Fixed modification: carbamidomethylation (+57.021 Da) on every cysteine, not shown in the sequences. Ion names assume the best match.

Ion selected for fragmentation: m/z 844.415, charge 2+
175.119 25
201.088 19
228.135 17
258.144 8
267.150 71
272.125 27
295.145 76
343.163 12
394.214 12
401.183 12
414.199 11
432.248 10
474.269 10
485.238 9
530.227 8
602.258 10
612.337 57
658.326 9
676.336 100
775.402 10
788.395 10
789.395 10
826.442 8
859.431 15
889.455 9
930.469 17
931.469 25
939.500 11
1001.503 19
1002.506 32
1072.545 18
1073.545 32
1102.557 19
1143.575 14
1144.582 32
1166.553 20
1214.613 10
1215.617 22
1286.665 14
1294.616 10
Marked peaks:
432.248	y4
676.336	y6
775.402	y7
889.455	y8
1166.553	y10
1294.616	y11
295.145	b2
394.214	b3
258.144	y2-18
612.337	y6-64
658.326	y6-18
1102.557	y10-64
267.150	a2
530.227	internal PM[Oxidation]GVE
ID: FFVQYNNVPM[Oxidation]GVEK
Assignment confidence: confident, 99%
Modifications: oxidation on M10; Formula: C78H114N18O22S; Theoretical neutral mass: 1686.8076 Da; Cleavages seen: 7 of 13; Order not shown by the fragments: Y5-N6, P9-M10, G11-K14

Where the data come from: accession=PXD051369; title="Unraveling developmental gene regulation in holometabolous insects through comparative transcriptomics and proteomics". Source species: Bombyx mori. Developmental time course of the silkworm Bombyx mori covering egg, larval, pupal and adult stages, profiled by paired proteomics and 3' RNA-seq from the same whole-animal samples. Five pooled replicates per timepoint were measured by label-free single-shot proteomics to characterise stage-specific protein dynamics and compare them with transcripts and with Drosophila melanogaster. Conditions of this sample: material: whole animal; time: pupa, day 3 post-pupation; stage: pupa. Protease for the digest: trypsin. Precursors were fragmented using HCD; instrument: Orbitrap Exploris 480.